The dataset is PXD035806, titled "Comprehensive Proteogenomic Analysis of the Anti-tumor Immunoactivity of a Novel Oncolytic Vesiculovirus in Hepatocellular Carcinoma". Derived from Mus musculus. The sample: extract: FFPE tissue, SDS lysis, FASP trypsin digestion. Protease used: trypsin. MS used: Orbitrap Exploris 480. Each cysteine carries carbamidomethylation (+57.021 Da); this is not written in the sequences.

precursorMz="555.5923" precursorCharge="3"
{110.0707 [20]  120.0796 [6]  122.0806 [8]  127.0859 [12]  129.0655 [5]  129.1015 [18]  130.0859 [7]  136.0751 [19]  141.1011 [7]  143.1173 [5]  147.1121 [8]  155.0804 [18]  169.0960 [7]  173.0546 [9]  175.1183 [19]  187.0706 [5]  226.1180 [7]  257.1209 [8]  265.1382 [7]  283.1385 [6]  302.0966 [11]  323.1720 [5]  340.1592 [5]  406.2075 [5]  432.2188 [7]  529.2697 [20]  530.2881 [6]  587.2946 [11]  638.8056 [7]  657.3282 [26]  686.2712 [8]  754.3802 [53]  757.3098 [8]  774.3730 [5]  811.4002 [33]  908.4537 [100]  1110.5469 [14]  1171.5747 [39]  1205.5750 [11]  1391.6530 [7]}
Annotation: 175.1183 is y1 | 432.2188 is y4 | 529.2697 is y5 | 265.1382 is y5++ | 657.3282 is y7 | 754.3802 is y8 | 811.4002 is y9 | 406.2075 is y9++ | 908.4537 is y10 | 173.0546 is b2 | 302.0966 is b3 | 686.2712 is b8 | 757.3098 is b9 | 127.0859 is int PG-CO | 129.0655 is int AG | 141.1011 is int AP-CO | 155.0804 is int PG | 169.0960 is int AP | 187.0706 is int GE | 226.1180 is int GAP | 257.1209 is int GAQ | 283.1385 is int GAPG | 323.1720 is int APGP
Rank 1: DGEAGAQGAPGPAGPAGER
Probability: 0.99
Modifications: none | Precursor mass error: +0.0 ppm | Intensity explained: 66% | Cleavages seen: 10 of 18 | Organism: Mus musculus | Measured neutral mass: 1663.755 Da